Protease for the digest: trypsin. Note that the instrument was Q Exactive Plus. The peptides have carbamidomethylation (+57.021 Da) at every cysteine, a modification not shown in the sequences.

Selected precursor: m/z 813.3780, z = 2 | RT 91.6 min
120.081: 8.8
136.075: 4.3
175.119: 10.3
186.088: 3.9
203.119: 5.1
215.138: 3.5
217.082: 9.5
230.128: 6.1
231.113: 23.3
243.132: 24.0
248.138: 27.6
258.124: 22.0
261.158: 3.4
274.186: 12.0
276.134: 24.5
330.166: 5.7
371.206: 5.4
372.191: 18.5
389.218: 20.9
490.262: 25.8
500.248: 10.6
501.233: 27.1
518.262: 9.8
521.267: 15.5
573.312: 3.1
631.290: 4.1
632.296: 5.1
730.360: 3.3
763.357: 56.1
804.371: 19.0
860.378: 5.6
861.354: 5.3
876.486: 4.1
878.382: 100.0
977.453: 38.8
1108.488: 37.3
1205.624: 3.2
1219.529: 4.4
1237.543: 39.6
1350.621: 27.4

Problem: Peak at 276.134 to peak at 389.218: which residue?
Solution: The gap comes to 113.084. The residue that fits is leucine or isoleucine (L/I), residue mass 113.084.

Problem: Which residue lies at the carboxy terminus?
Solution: Arginine, R.

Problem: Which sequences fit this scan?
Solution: QFIEMVN(deam)GTDSEVR (0.99)

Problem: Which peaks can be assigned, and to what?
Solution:
mz,ion
120.081,F immonium
175.119,y1
215.138,internal-IE-CO
217.082,internal-TD
243.132,internal-IE
248.138,a2
258.124,b2-H2O
261.158,internal-FI
274.186,y2
276.134,b2
371.206,b3-H2O
372.191,b3-NH3
389.218,b3
490.262,y4
500.248,b4-H2O
501.233,b4-NH3
518.262,b4
631.290,b5-H2O
730.360,b6-H2O
763.357,y7
804.371,prec-H2O^2+
860.378,y8-H2O
861.354,y8-NH3
878.382,y8
977.453,y9
1108.488,y10
1219.529,y11-H2O
1237.543,y11
1350.621,y12

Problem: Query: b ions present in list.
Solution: b2, b3 and b4.